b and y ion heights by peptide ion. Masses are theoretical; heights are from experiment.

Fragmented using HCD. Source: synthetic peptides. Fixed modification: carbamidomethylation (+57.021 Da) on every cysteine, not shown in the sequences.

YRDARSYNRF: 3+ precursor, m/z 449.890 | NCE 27
320.17 1 b2
331.67 3 b5 2+
375.19 1 b6 2+
435.20 47 b3
457.24 100 y7 2+
513.74 2 b8 2+
514.75 5 y8 2+
599.29 1 y4
686.33 4 y5

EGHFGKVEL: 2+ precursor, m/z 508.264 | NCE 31
132.10 81 y1
187.07 68 b2
261.14 19 y2
378.20 25 b7 2+
415.23 100 y7 2+
442.72 79 b8 2+
488.31 40 y4
528.22 75 b5
656.32 58 b6
755.38 79 b7
829.46 26 y7
884.43 57 b8

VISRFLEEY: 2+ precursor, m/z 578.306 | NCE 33
182.08 58 y1
213.16 13 b2
311.12 3 y2
456.29 9 b4
603.36 10 b5
716.45 24 b6
845.49 73 b7
856.42 3 y6
943.45 100 y7
974.53 53 b8
1056.54 18 y8

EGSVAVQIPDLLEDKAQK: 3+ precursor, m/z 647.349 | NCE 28
147.11 4 y1
187.07 5 b2
274.10 13 b3
346.21 3 y3
373.17 4 b4
444.21 7 b5
472.77 5 y8 2+
474.30 8 y4
543.28 3 b6
578.81 76 y10 2+
589.33 5 y5
635.36 39 y11 2+
671.34 3 b7
699.39 38 y12 2+
718.37 10 y6
748.92 55 y13 2+
784.44 64 y14 2+
831.46 10 y7
833.97 8 y15 2+
877.49 5 y16 2+
906.00 2 y17 2+
944.54 8 y8
1059.57 5 y9
1156.62 100 y10
1269.70 8 y11

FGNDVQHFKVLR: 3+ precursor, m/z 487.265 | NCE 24
205.10 12 b2
319.14 1 b3
331.72 1 y5 2+
387.27 3 y3
400.25 4 y6 2+
434.17 3 b4
464.28 4 y7 2+
513.81 13 y8 2+
515.37 1 y4
571.33 17 y9 2+
628.35 51 y10 2+
656.86 100 y11 2+
798.35 1 b7
799.49 5 y6
927.55 2 y7

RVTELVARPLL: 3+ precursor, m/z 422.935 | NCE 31
132.10 7 y1
256.18 2 b2
334.73 2 y6 2+
342.24 7 y3
349.71 1 b6 2+
357.22 8 b3
463.28 10 b8 2+
486.27 87 b4
498.34 9 y4
511.81 3 b9 2+
568.35 12 b10 2+
569.38 100 y5
599.35 64 b5
668.45 40 y6
698.42 4 b6
781.53 4 y7

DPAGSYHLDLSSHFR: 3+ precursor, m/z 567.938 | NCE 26
175.12 2 y1
213.09 25 b2
284.12 15 b3
317.16 2 y5 2+
322.19 2 y2
341.15 3 b4
373.70 6 y6 2+
421.20 5 b8 2+
428.18 2 b5
431.21 2 y7 2+
459.25 3 y3
478.71 3 b9 2+
487.76 3 y8 2+
535.25 2 b10 2+
546.28 5 y4
633.31 8 y5
637.82 8 y10 2+
681.33 16 y11 2+
709.84 100 y12 2+
728.30 2 b7
745.36 99 y13 2+
793.89 3 y14 2+
841.38 2 b8
861.42 12 y7
956.41 3 b9
974.51 6 y8

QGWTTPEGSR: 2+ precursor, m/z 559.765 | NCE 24
186.09 7 b2
273.14 4 y5 2+
319.17 6 y3
323.66 2 y6 2+
372.17 16 b3
448.22 2 y4
467.22 6 y8 2+
473.21 3 b4
545.27 100 y5
574.26 3 b5
646.32 28 y6
747.36 38 y7
933.44 13 y8
990.46 5 y9

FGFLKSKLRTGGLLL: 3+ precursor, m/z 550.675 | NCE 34
132.10 46 y1
205.10 10 b2
245.19 13 y2
352.17 30 b3
465.25 5 b4
539.33 2 b9 2+
573.36 2 y6
593.34 2 b5
646.88 28 b12 2+
649.93 1 y12 2+
703.42 100 b13 2+
723.46 2 y13 2+
729.46 1 y7
751.97 4 y14 2+
759.96 29 b14 2+
1057.67 2 y10
1292.75 2 b12
1405.83 3 b13

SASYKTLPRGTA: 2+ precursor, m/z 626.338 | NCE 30
159.08 16 b2
246.11 20 b3
422.26 14 y8 2+
501.28 37 y5
503.79 14 y9 2+
547.30 44 y10 2+
581.81 6 b11 2+
582.82 6 y11 2+
614.36 31 y6
638.31 9 b6
715.41 100 y7
751.40 7 b7
843.50 43 y8
1006.57 17 y9
1093.60 10 y10

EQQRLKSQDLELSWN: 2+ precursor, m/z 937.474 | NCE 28
319.14 43 y2
406.17 29 y3
519.26 29 y4
542.27 14 b4
613.83 14 b10 2+
655.35 43 b5
678.35 57 b11 2+
734.89 100 b12 2+
778.41 86 b13 2+
783.45 57 b6
870.48 29 b7
871.45 71 b14 2+
998.54 29 b8
1113.56 43 b9
1226.65 29 b10
1355.69 43 b11
1468.78 29 b12

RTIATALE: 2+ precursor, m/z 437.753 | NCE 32
148.06 51 y1
261.14 16 y2
371.24 2 b3
442.28 5 b4
543.32 20 b5
614.36 100 b6
727.45 25 b7